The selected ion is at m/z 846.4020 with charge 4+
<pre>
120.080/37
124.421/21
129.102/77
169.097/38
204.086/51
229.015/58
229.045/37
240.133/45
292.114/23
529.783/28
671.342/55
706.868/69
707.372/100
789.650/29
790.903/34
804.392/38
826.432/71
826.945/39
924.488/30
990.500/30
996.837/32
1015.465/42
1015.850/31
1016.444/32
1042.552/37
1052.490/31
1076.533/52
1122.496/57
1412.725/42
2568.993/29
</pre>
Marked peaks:
m/z 707.372: b15++ isotope
m/z 826.432: b18++
m/z 706.868: b15++
m/z 671.342: b14++
m/z 1076.533: b11+
m/z 240.133: int. PAA
m/z 1412.725: b15+
m/z 169.097: b2-NH3+
m/z 120.080: imm F
m/z 790.903: b17++
m/z 529.783: b11-H2O++
m/z 292.114: y3+
Sequence: KGSTHPQPGVSPPAAPAAPGPKDGPGETDAFGNSEG - 60%
Observed mass: 3381.579 Da

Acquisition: The sample derives from Homo sapiens. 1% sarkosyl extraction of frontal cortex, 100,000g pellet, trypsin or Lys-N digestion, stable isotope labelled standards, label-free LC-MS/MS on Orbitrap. Recorded for this sample: material: frontal cortex; clinical group: Alzheimer's disease. Enzyme used for proteolysis: Lys-N. Acquisition details: instrument Orbitrap Eclipse, fragmentation HCD.